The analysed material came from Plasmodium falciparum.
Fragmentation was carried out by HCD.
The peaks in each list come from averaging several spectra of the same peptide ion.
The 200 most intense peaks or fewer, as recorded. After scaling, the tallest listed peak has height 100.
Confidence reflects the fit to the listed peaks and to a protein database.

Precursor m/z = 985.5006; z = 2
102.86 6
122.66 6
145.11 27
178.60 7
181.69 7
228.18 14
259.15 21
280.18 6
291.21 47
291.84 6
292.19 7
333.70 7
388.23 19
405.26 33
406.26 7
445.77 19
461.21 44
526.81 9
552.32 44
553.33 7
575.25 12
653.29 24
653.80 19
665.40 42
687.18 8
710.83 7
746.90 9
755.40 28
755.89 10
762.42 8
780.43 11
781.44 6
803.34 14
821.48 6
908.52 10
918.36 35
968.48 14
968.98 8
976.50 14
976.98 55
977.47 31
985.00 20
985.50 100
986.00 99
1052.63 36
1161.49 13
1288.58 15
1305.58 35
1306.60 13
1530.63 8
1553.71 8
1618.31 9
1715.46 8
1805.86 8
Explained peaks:
  985.50 p++
  986.00 p++ isotope
  976.98 p-NH3++
  291.21 y(1)
  461.21 b(3)
  552.32 y(3)
  665.40 y(4)
  1052.63 y(6)
  1305.58 b(9)
  918.36 b(7)
  405.26 y(2)
  977.47 p-NH3++ isotope
  755.40 y(10)++
  145.11 whole tag
  653.29 b(9)++
  259.15 b(1)
  653.80 b(9)++ isotope
  388.23 y(2)-NH3
  803.34 b(6)
  976.50 p-H2O++
  1306.60 b(9) isotope
  575.25 b(4)
  780.43 y(5)
  755.89 y(10)++ isotope
  526.81 y(6)++
  762.42 y(5)-H2O
  406.26 y(2) isotope
  553.33 y(3) isotope
  781.44 y(5) isotope
Hits:
1. [iTRAQ4plex]-NSDNNNDK[iTRAQ4plex]DIFNK[iTRAQ4plex]: 99%
Formula: C74[13C]9H132N23[15N]3O29
Residues whose order the peaks leave open: S2-D3